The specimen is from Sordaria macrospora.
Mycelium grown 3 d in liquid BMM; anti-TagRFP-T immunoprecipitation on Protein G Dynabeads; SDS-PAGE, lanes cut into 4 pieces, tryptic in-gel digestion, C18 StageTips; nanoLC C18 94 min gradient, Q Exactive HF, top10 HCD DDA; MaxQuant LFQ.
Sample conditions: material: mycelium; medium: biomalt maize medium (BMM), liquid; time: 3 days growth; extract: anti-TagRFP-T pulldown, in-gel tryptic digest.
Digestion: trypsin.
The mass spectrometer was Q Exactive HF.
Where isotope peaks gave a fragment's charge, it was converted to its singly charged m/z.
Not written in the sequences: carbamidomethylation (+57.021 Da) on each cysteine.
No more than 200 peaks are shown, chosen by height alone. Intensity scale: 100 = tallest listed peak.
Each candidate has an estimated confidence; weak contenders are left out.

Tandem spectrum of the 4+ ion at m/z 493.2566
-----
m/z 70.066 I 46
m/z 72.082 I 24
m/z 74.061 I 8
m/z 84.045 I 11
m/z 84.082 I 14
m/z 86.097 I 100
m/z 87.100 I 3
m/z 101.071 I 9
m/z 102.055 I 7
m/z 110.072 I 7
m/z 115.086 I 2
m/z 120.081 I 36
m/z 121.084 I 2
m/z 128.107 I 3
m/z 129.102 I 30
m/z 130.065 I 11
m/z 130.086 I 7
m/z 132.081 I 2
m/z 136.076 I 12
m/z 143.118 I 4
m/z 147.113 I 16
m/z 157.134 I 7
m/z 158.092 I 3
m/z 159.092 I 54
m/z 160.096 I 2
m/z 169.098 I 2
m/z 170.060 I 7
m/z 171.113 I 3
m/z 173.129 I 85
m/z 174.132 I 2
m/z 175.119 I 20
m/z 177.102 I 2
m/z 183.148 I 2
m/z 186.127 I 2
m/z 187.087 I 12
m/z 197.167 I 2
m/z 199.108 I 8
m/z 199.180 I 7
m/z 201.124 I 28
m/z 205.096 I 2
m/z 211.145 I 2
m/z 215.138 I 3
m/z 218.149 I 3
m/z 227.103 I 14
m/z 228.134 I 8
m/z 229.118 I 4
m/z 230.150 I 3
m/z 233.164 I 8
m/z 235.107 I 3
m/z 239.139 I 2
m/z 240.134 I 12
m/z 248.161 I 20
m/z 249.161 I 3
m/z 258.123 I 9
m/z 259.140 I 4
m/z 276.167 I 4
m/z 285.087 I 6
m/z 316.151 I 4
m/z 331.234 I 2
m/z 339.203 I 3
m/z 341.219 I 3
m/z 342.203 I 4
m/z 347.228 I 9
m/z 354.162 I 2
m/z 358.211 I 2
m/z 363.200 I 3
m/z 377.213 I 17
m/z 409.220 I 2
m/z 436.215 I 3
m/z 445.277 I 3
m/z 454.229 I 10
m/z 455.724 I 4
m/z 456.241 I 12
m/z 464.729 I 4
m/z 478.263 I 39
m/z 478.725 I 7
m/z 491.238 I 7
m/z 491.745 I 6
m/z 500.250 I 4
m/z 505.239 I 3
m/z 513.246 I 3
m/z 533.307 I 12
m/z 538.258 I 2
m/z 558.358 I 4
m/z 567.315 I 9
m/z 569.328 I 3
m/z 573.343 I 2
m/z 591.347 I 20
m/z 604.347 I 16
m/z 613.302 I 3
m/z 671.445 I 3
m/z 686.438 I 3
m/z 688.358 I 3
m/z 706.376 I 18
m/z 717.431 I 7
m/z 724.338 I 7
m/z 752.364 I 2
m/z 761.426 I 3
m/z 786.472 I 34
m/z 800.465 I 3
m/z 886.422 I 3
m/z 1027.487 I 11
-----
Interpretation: EKEHVEGFAPELAWVTK
Confidence in the match: 99%
Next best: none found
From protein: Proline--tRNA ligase (SMACR_01158, A0A8S8ZFQ8); Protein positions: 124-140; Taxon: Sordaria macrospora; Precursor neutral mass: 1968.997 Da
Peak assignments:
* 147.113 = y1
* 74.061 = y1 2+
* 248.161 = y2
* 347.228 = y3
* 533.307 = y4
* 604.347 = y5
* 717.431 = y6
* 752.364 = b6
* 478.725 = b8 2+
* 1027.487 = b9
* 129.102 = y1-H2O
* 130.086 = y1-NH3
* 240.134 = b2-H2O
* 505.239 = b9-H2O 2+
* 102.055 = a1
* 230.150 = a2
* 169.098 = int(AP)
* 173.129 = int(VT-CO)
* 177.102 = int(GF-CO)
* 199.108 = int(PE-CO)
* 201.124 = int(VT)
* 205.096 = int(GF)
* 227.103 = int(PE)
* 229.118 = int(VE)
* 258.123 = int(AW)
* 500.250 = int(ELAW)
* 70.066 = immonium P
* 72.082 = immonium V
* 84.045 = immonium E-H2O
* 84.082 = immonium K-NH3
* 86.097 = immonium L/I
* 110.072 = immonium H
* 120.081 = immonium F
* 159.092 = immonium W
* 87.100 = immonium L/I M+1
* 121.084 = immonium F M+1
* 160.096 = immonium W M+1
* 174.132 = int(VT-CO) M+1